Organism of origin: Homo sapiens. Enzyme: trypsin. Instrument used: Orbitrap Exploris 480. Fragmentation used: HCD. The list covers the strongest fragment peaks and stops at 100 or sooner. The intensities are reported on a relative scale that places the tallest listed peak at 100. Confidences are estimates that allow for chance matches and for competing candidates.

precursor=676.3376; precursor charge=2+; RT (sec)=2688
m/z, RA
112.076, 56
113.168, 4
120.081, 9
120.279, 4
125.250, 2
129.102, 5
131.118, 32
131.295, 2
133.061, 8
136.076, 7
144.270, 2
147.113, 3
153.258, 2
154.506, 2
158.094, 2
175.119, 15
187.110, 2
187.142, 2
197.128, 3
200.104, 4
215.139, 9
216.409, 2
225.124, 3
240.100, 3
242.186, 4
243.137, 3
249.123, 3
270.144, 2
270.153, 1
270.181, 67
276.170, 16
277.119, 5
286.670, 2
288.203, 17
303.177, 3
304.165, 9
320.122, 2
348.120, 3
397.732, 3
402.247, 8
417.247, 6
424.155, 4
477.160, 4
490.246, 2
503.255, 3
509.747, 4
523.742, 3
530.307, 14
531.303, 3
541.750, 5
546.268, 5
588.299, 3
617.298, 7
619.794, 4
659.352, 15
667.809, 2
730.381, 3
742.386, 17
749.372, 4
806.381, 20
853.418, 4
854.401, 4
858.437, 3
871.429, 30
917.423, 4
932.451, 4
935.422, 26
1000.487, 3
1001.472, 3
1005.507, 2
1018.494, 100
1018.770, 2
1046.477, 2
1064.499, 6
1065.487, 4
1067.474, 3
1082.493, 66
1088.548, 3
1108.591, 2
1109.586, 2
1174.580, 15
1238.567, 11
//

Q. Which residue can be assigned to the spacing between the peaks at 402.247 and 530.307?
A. The spacing comes out at 128.060. That corresponds to glutamine (Q), residue mass 128.059.

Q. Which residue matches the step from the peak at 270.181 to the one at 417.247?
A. The spacing comes out at 147.066. That corresponds to phenylalanine (F), residue mass 147.068.

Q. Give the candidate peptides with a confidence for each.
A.
* IK(fo)FEM(ox)EQNLR (0.90)

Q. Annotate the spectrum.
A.
120.081  immonium F
158.094  y1-NH3+
175.119  y1+
242.186  a2+
249.123  int(FE-CO)
270.181  b2+
276.170  int(K(fo)F-CO)
277.119  int(FE)
288.203  y2+
304.165  int(K(fo)F)
402.247  y3+
417.247  b3+
424.155  int(FEM(ox))
509.747  y8-CH4SO++
523.742  b8-H2O++
530.307  y4+
541.750  y8++
619.794  y9++
659.352  y5+
742.386  y6-CH4SO+
806.381  y6+
871.429  y7-CH4SO+
917.423  y7-H2O+
935.422  y7+
1018.494  y8-CH4SO+
1082.493  y8+
1174.580  y9-CH4SO+
1238.567  y9+